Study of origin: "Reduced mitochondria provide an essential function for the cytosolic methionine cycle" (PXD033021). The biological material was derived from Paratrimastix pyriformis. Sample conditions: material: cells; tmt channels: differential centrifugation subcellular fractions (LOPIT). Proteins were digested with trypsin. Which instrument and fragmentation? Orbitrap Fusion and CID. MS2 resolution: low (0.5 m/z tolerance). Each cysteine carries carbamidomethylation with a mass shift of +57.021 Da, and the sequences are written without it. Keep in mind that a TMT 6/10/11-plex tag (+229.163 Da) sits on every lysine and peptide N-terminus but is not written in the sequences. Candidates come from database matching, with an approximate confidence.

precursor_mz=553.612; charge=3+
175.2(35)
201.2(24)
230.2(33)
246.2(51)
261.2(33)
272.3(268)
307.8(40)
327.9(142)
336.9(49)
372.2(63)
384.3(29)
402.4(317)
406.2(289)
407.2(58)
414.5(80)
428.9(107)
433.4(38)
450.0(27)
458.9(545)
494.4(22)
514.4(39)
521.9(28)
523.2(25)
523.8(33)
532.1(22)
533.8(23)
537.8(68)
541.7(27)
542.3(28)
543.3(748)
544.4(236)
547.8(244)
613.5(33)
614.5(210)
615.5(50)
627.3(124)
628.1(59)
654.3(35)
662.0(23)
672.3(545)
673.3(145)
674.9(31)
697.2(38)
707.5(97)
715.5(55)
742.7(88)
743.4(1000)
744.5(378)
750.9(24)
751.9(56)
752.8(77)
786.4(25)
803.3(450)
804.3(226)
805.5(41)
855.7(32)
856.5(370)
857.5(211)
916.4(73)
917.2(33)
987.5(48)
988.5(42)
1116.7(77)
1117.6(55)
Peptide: ALEAEIMQ(+0.98)HCAR - 90%
Mods: deamidation on Q8
Formula: C66[13C]4H116N19[15N]O22S2
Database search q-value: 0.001
Species: Paratrimastix pyriformis
Observed mass: 1657.814 Da
Explained peaks:
  175.2 y1
  246.2 y2
  272.3 y4++ or b3++
  402.4 y6++
  406.2 y3
  407.2 y3 13C
  428.9 b6++
  458.9 y7++
  494.4 b7++
  543.3 y4
  544.4 y4 13C
  547.8 prec-H2O+++
  614.5 b4 or y10-H2O++
  627.3 b9++
  654.3 y5-H2O
  672.3 y5
  673.3 y5 13C
  707.5 b10++
  742.7 b11++
  743.4 b5
  744.5 b5 13C
  786.4 y6-NH3
  803.3 y6
  804.3 y6 13C
  856.5 b6
  857.5 b6 13C
  916.4 y7
  917.2 y7 13C
  987.5 b7
  1116.7 b8
  1117.6 b8 13C